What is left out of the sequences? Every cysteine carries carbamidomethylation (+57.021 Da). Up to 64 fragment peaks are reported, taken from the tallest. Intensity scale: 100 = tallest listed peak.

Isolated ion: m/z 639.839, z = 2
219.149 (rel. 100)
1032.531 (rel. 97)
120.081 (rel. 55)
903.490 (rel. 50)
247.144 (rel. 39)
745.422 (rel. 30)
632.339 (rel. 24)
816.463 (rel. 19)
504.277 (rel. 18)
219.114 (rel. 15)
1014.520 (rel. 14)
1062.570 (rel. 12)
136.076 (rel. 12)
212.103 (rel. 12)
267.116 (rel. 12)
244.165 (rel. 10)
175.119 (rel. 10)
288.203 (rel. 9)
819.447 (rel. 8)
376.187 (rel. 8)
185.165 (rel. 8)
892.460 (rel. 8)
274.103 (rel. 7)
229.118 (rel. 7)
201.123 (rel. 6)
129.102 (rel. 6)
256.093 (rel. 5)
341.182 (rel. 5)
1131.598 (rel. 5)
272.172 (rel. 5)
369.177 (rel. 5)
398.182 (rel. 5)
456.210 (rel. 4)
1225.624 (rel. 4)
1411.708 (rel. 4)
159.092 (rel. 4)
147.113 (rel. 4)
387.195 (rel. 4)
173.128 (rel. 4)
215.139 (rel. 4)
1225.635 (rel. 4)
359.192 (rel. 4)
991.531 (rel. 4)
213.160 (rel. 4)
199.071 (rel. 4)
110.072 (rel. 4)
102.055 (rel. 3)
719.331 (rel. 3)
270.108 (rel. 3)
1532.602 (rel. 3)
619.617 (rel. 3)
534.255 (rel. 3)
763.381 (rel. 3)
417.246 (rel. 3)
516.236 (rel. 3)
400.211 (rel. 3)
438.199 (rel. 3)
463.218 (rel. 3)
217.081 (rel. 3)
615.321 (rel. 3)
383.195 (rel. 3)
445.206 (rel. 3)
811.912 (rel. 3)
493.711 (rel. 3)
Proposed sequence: FVESALQSELR
Posterior probability: 99%
Modifications: none; Elemental formula: C56H91N15O19; Theoretical neutral mass: 1277.6616 Da; Intensity explained: 70%; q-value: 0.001; Order not shown by the fragments: none
Marked peaks:
mz,ion
175.12,y1
288.20,y2
417.25,y3
504.28,y4
632.34,y5
745.42,y6
816.46,y7
903.49,y8
1032.53,y9
1131.60,y10
247.14,b2
376.19,b3
463.22,b4
534.26,b5
1014.52,y9-H2O
445.21,b4-H2O
219.15,a2
199.07,ES-H2O internal
201.12,VE-CO internal
217.08,ES internal
229.12,VE internal
102.06,imm(E)
120.08,imm(F)

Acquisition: Sample: Arabidopsis thaliana. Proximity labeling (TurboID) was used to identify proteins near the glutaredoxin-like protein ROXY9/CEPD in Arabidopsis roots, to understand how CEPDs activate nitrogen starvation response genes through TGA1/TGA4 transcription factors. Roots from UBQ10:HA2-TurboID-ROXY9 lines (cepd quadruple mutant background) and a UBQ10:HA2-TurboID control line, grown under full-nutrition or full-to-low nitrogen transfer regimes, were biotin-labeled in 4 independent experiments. Peptides were generated by digestion with trypsin. The mass spectrometer used for acquisition was Q Exactive HF. These are deconvoluted peaks, so an ion of higher charge, the precursor included, can appear at its 1+ m/z.